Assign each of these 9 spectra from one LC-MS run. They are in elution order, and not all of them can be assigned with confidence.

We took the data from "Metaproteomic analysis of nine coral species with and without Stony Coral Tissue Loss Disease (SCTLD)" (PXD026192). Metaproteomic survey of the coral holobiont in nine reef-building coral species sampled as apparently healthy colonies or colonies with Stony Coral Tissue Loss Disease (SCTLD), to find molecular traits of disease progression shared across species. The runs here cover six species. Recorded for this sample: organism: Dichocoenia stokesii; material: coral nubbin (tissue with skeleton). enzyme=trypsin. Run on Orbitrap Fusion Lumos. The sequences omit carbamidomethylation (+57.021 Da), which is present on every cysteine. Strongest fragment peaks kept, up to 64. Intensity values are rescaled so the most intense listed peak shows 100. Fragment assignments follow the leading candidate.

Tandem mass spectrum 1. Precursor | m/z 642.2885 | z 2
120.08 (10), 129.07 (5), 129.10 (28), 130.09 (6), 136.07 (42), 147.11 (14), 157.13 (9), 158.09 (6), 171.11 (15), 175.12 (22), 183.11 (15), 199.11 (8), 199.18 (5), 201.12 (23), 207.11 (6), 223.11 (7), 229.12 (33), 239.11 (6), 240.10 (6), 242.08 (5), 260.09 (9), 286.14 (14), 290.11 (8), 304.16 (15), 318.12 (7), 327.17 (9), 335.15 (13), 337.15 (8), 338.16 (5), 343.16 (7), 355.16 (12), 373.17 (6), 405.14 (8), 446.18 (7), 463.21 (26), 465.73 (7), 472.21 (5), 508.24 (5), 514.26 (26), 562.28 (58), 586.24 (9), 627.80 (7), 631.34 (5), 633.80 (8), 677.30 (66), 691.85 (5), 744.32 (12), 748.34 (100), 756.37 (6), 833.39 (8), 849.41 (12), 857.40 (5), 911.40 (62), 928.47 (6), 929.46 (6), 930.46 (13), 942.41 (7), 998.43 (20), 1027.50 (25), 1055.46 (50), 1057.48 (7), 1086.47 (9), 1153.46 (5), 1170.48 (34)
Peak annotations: {"imm(Y)": 136.07, "y1-NH3": 158.09, "y1": 175.12, "a2": 201.12, "b2": 229.12, "DGS-H2O internal": 242.08, "DGS internal": 260.09, "b3": 286.14, "y2-NH3": 318.12, "y2": 335.15, "DVQ internal": 343.16, "b4-H2O": 355.16, "b4": 373.17, "y3-NH3": 446.18, "y3": 463.21, "y4": 562.28, "y5": 677.30, "y6": 748.34, "y7": 911.40, "y8": 998.43, "y9": 1055.46, "y10-NH3": 1153.46, "y10": 1170.48}
ID: LDGSYADVQCR - near certain, 99%
Theoretical neutral mass: 1282.5612 Da
Precursor error: +1.0 ppm
Explained intensity: 62%
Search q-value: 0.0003
Observed mass: 1282.562 Da
Order taken from the database: none

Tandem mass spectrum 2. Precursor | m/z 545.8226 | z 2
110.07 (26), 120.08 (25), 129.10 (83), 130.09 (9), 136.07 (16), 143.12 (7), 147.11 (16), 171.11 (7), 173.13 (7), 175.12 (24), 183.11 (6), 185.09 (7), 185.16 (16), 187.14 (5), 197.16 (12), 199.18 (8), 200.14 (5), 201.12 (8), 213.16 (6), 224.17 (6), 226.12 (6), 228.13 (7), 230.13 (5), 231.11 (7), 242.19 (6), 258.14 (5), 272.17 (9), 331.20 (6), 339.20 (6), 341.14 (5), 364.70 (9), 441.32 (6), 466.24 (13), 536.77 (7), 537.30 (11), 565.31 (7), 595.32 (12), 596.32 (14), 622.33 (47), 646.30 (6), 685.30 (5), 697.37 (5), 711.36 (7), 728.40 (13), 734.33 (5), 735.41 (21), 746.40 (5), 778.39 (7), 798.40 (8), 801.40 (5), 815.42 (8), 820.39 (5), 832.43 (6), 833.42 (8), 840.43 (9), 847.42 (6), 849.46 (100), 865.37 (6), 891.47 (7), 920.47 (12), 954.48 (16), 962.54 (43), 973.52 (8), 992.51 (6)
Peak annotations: {"imm(Y)": 136.07, "y1": 175.12, "b2-H2O": 224.17, "VGA internal": 228.13, "b2": 242.19, "b3-NH3": 339.20, "y4": 466.24, "p-NH3++": 537.30, "y5": 565.31, "y6": 622.33, "y7": 735.41, "y8-NH3": 832.43, "y8": 849.46, "y9": 962.54}
ID: KINLGVGAYR - near certain, 99%
Theoretical neutral mass: 1089.6295 Da
Precursor error: +1.1 ppm
Explained intensity: 38%
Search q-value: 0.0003
Observed mass: 1089.631 Da
Order taken from the database: G7-Y9

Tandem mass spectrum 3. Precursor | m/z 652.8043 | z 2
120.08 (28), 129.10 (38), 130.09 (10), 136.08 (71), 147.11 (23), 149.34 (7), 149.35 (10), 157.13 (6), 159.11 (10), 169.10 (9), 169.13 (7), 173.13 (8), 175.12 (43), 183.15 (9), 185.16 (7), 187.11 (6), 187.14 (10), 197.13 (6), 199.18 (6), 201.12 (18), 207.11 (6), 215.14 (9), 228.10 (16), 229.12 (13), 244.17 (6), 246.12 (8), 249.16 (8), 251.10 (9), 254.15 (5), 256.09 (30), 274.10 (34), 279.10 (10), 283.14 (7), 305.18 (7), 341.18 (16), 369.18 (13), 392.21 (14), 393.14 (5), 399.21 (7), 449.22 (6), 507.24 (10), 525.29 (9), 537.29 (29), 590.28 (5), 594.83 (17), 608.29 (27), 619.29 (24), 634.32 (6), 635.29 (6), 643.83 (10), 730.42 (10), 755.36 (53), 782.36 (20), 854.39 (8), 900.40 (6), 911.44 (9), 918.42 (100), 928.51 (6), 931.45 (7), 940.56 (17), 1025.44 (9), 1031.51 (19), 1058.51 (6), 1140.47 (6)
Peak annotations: {"imm(F)": 120.08, "y1-H2O": 129.10, "y1-NH3": 130.09, "imm(Y)": 136.08, "y1": 147.11, "TI-CO internal": 187.14, "TI-H2O internal": 197.13, "y2-NH3": 201.12, "TI internal": 215.14, "b3-H2O": 256.09, "b3": 274.10, "y3": 305.18, "b4-H2O": 369.18, "y4": 392.21, "y5": 507.24, "y6-H2O": 590.28, "y6": 608.29, "y7": 755.36, "y8-H2O": 900.40, "y8": 918.42, "y9": 1031.51}
ID: DGTIYFTDSSAK - near certain, 99%
Theoretical neutral mass: 1303.5932 Da
Precursor error: +0.6 ppm
Explained intensity: 54%
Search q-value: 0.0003
Observed mass: 1303.594 Da
Order taken from the database: D1-T3, S10-A11

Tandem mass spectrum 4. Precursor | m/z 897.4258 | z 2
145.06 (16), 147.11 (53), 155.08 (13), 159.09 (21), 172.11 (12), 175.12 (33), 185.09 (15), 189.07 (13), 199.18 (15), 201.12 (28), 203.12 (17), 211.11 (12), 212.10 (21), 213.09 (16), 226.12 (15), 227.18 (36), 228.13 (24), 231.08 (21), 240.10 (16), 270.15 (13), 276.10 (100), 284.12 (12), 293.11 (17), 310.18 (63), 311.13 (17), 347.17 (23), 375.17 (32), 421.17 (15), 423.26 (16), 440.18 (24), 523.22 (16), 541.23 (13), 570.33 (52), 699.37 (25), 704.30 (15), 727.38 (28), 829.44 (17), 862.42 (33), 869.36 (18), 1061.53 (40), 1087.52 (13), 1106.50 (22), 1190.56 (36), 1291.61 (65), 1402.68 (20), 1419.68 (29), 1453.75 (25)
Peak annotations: {"b2": 145.06, "y1": 147.11, "GM internal": 189.07, "VQ internal": 228.13, "b3": 276.10, "YE internal": 293.11, "y2": 310.18, "a4": 347.17, "b4": 375.17, "QYE internal": 421.17, "y3": 423.26, "YEF internal": 440.18, "y4": 570.33, "y5": 699.37, "y6": 862.42, "y8": 1061.53, "y9": 1190.56, "y10": 1291.61, "y11": 1419.68}
ID: SGMVQTEAQYEFIYK - near certain, 99%
Theoretical neutral mass: 1792.8342 Da
Precursor error: +1.6 ppm
Explained intensity: 57%
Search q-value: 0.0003
Observed mass: 1792.837 Da
Order taken from the database: S1-G2, A8-Q9

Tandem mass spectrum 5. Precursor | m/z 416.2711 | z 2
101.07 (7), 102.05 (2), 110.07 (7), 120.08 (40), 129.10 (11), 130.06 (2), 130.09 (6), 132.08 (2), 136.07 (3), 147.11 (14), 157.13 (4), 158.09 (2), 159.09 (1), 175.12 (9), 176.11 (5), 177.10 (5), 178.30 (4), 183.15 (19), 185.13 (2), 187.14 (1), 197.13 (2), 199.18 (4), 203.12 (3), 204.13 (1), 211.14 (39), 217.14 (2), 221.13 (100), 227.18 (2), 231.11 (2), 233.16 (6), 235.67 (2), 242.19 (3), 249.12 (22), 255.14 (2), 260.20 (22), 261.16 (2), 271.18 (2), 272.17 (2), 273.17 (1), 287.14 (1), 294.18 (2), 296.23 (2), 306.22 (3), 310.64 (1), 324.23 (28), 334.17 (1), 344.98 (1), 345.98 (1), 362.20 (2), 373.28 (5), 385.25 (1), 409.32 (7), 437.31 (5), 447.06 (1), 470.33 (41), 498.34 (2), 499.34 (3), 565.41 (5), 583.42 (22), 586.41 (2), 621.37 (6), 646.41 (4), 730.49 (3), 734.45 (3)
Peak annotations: {"imm(F)": 120.08, "y1-H2O": 129.10, "y1-NH3": 130.09, "y1": 147.11, "LP-CO internal": 183.15, "LL-CO internal": 199.18, "LP internal": 211.14, "a2": 221.13, "LL internal": 227.18, "b2-H2O": 231.11, "FL-CO internal": 233.16, "y4++": 235.67, "y2-H2O": 242.19, "b2": 249.12, "y2": 260.20, "FL internal": 261.16, "LPL internal": 324.23, "b3": 362.20, "y3": 373.28, "LPLL internal": 437.31, "y4": 470.33, "y5": 583.42, "y6": 730.49}
ID: TFLPLLK - toss-up, 50%; else TFLPLIK - toss-up, 50%
Observed mass: 830.528 Da

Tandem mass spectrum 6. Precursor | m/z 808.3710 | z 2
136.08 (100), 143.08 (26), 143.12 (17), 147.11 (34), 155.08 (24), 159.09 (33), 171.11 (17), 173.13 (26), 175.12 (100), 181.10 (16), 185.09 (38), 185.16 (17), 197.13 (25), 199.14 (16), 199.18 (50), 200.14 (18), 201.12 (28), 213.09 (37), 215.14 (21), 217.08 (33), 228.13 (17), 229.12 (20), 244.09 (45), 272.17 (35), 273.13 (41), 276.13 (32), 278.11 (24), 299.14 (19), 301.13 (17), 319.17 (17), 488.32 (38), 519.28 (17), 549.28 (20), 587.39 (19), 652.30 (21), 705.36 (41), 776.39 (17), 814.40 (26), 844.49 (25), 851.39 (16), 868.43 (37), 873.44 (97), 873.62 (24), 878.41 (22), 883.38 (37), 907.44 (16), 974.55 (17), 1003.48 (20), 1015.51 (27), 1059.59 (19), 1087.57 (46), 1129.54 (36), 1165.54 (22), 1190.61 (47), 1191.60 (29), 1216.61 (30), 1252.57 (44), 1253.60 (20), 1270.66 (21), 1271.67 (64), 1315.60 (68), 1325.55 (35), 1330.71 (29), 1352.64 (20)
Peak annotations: {"imm(Y)": 136.08, "imm(W)": 159.09, "y1": 175.12, "y2": 272.17, "a2": 273.13, "b2": 301.13, "y4": 549.28, "y6": 705.36, "y7-NH3": 851.39, "y7": 868.43, "y8": 1015.51, "y9": 1129.54, "y11": 1315.60}
ID: NWGENFYGVNYPR - near certain, 99%
Theoretical neutral mass: 1614.7215 Da
Precursor error: +3.7 ppm
Explained intensity: 28%
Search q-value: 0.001
Observed mass: 1614.727 Da
Order taken from the database: N1-W2, G3-E4, G8-V9, N10-Y11

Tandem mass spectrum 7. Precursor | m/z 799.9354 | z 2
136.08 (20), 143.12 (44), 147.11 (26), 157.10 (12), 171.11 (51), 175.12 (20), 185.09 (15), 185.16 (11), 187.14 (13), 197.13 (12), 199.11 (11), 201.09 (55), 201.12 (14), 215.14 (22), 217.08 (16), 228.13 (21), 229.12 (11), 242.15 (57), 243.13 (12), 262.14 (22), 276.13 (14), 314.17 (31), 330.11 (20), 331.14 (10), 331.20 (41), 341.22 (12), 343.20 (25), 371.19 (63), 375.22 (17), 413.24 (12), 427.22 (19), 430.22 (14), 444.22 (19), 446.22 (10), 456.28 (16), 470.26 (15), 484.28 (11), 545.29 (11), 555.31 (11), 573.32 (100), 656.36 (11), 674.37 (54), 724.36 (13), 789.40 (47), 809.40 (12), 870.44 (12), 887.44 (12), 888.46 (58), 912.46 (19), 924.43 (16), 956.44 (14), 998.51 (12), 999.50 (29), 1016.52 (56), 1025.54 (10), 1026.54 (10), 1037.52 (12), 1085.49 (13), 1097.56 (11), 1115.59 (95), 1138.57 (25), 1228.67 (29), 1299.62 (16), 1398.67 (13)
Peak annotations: {"a2": 143.12, "y1": 147.11, "b2": 171.11, "TI-CO internal": 187.14, "TI-H2O internal": 197.13, "TP internal": 199.11, "AE internal": 201.09, "ID-CO internal": 201.12, "TI internal": 215.14, "DT internal": 217.08, "VQ internal": 228.13, "ID internal": 229.12, "b3": 242.15, "EI internal": 243.13, "y2": 262.14, "IAE internal": 314.17, "IVQ internal": 341.22, "a4": 343.20, "b4": 371.19, "y3": 375.22, "AEIV internal": 413.24, "PTID internal": 427.22, "a5": 456.28, "EIVQ internal": 470.26, "b5": 484.28, "y5-H2O": 555.31, "y5": 573.32, "y6-H2O": 656.36, "y6": 674.37, "y7": 789.40, "y8": 888.46, "y9-H2O": 998.51, "y9-NH3": 999.50, "y9": 1016.52, "b10": 1026.54, "y10": 1115.59, "y11": 1228.67}
ID: GIAEIVQVDTPTIDK - near certain, 99%
Theoretical neutral mass: 1597.8563 Da
Precursor error: -0.0 ppm
Explained intensity: 73%
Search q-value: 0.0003
Observed mass: 1597.856 Da
Order taken from the database: G1-I2, P11-T12

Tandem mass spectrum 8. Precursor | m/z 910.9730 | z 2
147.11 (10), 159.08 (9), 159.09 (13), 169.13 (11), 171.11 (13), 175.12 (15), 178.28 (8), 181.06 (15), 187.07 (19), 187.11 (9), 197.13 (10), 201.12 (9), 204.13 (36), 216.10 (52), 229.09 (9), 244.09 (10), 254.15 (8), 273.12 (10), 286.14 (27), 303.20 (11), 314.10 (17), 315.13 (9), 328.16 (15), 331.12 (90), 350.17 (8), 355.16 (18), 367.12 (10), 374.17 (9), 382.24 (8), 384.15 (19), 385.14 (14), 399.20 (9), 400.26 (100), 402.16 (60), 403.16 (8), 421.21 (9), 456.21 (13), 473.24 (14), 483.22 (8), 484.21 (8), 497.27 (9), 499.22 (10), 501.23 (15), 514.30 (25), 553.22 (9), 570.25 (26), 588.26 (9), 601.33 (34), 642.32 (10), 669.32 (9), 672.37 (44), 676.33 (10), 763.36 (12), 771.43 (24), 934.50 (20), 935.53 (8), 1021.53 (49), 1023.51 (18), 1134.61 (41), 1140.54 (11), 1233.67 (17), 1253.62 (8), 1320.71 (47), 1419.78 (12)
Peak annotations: {"y1": 147.11, "AS internal": 159.08, "PV-CO internal": 169.13, "AV internal": 171.11, "DA internal": 187.07, "y2-NH3": 187.11, "PV internal": 197.13, "IS internal": 201.12, "y2": 204.13, "b2": 216.10, "QD internal": 244.09, "PVG internal": 254.15, "ASN internal": 273.12, "DAV internal": 286.14, "y3": 303.20, "b3-NH3": 314.10, "QDA internal": 315.13, "b3": 331.12, "SYV internal": 350.17, "y4-H2O": 382.24, "b4-H2O": 384.15, "b4-NH3": 385.14, "y4": 400.26, "b4": 402.16, "SYVA internal": 421.21, "a5": 473.24, "b5-H2O": 483.22, "y5-NH3": 497.27, "b5": 501.23, "y5": 514.30, "b6-H2O": 570.25, "b6": 588.26, "y6": 601.33, "b7-H2O": 669.32, "y7": 672.37, "y8": 771.43, "y9": 934.50, "y10": 1021.53, "y11": 1134.61, "y12": 1233.67, "y13": 1320.71, "y14": 1419.78}
ID: SQDAVSVISYVASNPVGK - near certain, 99%
Theoretical neutral mass: 1819.9316 Da
Precursor error: -0.1 ppm
Explained intensity: 80%
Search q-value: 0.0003
Observed mass: 1819.931 Da
Order taken from the database: S1-Q2

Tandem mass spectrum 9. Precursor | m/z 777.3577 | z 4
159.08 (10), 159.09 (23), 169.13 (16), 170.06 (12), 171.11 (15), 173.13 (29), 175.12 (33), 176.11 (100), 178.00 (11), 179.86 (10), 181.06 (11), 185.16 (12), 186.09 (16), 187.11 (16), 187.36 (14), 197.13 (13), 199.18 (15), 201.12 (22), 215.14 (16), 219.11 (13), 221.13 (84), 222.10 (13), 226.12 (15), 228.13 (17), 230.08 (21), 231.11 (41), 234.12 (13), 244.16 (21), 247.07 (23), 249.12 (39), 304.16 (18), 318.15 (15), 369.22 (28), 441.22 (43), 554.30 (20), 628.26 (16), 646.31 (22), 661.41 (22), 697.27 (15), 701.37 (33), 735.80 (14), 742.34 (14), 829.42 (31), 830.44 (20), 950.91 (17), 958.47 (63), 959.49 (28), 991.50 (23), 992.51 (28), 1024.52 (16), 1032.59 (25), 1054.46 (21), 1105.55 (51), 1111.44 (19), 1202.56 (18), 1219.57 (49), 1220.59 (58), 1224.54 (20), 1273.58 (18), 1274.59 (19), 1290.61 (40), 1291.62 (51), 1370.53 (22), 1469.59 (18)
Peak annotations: {"y1": 175.12, "a2": 221.13, "b2-H2O": 231.11, "b2": 249.12, "y2": 304.16, "y3": 441.22, "y4": 554.30, "y5": 701.37, "y6": 829.42, "y7": 958.47, "y8": 1105.55, "y9-NH3": 1202.56, "y9": 1219.57, "y10-NH3": 1273.58, "y10-NH3 isotope": 1274.59, "y10": 1290.61, "y10 isotope": 1291.62}
ID: FTVDCTHPVEDGIMDVANFEQFLHER - very likely, 90%
Theoretical neutral mass: 3105.3961 Da
Precursor error: +1.8 ppm
Explained intensity: 41%
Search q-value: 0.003
Observed mass: 3105.402 Da
Order taken from the database: F1-T2, V3-V16